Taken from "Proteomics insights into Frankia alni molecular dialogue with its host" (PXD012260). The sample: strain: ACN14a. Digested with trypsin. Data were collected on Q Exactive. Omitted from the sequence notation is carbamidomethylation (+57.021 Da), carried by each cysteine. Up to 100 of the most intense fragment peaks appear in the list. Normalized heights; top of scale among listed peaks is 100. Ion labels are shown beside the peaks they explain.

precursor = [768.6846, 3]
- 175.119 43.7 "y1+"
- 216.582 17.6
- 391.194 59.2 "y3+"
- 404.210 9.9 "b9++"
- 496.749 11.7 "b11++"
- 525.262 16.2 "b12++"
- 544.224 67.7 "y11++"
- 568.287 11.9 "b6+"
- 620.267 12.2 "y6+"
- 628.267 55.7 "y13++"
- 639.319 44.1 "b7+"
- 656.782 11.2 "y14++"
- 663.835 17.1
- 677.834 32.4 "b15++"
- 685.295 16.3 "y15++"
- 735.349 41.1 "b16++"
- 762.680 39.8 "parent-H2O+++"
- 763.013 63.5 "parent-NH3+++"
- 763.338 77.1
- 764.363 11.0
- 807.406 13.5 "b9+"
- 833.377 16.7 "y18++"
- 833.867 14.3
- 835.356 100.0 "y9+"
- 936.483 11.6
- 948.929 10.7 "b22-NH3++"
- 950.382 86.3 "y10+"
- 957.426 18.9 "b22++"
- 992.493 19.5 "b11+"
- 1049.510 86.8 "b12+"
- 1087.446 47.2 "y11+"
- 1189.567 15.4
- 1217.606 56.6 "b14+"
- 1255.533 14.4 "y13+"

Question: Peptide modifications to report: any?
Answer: Modifications to report: none.

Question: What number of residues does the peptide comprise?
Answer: 25 amino acid residues.

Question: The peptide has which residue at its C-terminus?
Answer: Arginine, written R.

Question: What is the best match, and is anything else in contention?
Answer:
- RGPAGEAPAQGGPAHDGGTGGDSER (confidence 0.99)

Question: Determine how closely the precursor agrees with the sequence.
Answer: +1.9 ppm, based on a calculated m/z of 768.6831.

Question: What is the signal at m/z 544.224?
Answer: m/z: 544.224 | Ion: y11++ | Description: the last 11 residues (HDGGTGGDSER), charge 2+

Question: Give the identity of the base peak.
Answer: Peak m/z 835.356 -> y9+: the last 9 residues (GGTGGDSER), charge 1+.

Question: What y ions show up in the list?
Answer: y1, y3, y6, y9, y10, y11, y13, y14, y15 and y18.